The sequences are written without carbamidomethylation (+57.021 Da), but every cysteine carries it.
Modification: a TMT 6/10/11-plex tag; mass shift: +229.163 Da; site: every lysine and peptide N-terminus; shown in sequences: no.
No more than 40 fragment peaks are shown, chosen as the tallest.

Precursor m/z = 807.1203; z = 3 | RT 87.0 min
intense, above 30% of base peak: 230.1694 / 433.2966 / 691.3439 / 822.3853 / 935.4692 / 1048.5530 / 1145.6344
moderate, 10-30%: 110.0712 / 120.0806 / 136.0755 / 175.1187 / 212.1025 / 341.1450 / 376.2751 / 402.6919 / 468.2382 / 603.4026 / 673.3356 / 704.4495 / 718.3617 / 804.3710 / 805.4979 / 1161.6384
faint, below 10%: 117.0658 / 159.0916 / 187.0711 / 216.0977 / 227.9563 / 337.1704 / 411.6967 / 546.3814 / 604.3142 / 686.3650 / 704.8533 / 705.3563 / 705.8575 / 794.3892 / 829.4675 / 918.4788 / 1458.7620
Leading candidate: DSATSMLILLPNETTGLGK
Confidence: confident, 99%
Modifications: only the fixed ones | Formula: C100[13C]8H185N23[15N]2O34S | Calculated mass: 2418.3446 Da | Precursor error: -2.3 ppm | Backbone bonds with an ion: 13 of 18 | Source protein: Serpin, putative (nec, Q9U5W7) | Order not fixed by the main ion series: D1-T4, P11-E13
Peaks accounted for: PN internal 212.1025, intact tag 230.1694, PNE internal 341.1450, y1 376.2751, y2 433.2966, y3 546.3814, y4 603.4026, b4 604.3142, b5-18 673.3356, b5 691.3439, y5 704.4495, a6 794.3892, b6-18 804.3710, y6 805.4979, b6 822.3853, b7 935.4692, b8 1048.5530, y9 1145.6344, b9 1161.6384

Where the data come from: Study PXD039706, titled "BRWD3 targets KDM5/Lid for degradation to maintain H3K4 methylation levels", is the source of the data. organism=Drosophila melanogaster. Sample details: material: embryos; time: 18-24 h after egg laying; extract: anti-HA immunoprecipitation; mixed conditions: BRWD3-HA IP and Oregon-R control IP, 3 replicates each. Digestion: trypsin. MS instrument: Orbitrap Fusion | fragmentation: HCD.